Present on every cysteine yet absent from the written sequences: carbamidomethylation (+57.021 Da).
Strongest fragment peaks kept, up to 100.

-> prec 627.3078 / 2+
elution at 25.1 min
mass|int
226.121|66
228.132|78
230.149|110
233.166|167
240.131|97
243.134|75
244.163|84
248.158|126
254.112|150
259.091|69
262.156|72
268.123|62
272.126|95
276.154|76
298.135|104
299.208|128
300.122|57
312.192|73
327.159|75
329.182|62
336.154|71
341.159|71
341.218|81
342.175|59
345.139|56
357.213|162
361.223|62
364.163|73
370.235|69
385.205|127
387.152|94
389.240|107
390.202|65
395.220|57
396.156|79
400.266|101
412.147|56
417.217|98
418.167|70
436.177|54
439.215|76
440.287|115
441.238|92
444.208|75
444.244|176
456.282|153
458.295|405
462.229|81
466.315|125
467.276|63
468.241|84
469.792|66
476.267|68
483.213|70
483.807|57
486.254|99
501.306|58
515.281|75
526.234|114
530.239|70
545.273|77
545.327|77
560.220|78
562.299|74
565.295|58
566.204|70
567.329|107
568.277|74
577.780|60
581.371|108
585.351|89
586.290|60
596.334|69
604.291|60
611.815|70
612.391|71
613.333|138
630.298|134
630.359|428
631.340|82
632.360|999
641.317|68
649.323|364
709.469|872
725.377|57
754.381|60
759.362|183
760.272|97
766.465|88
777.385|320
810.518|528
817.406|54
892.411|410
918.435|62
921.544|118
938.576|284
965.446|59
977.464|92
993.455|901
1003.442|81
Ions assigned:
233.166,a2
262.156,y2
361.223,y3
545.273,y5-NH3
562.299,y5
649.323,y6
759.362,y7-H2O
777.385,y7
892.411,y8
993.455,y9
Top hit: FLTDQSSNVSR, 99%
Modified residues: none
Elemental formula: C52H84N16O20
Monoisotopic mass: 1252.6048 Da
Matched intensity: 20%
Cleavages seen: 7 of 10
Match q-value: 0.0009
Order not shown by the fragments: F1-L2, S7-N8, S10-R11
Probably co-isolated: SDLQTPLVRPK, charge 2, m/z 627.36; its peaks: y2 244.163, y3 400.266, b4 444.208, y6 709.469, y7 810.518, y8 938.576

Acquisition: Species sampled: Arabidopsis thaliana. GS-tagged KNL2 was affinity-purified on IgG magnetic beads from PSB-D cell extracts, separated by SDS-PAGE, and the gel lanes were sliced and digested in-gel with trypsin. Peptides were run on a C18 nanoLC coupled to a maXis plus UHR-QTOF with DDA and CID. Conditions of this sample: extract: IgG bead affinity purification, in-gel tryptic digest. Digestion enzyme: trypsin. For these measurements the instrument was maXis.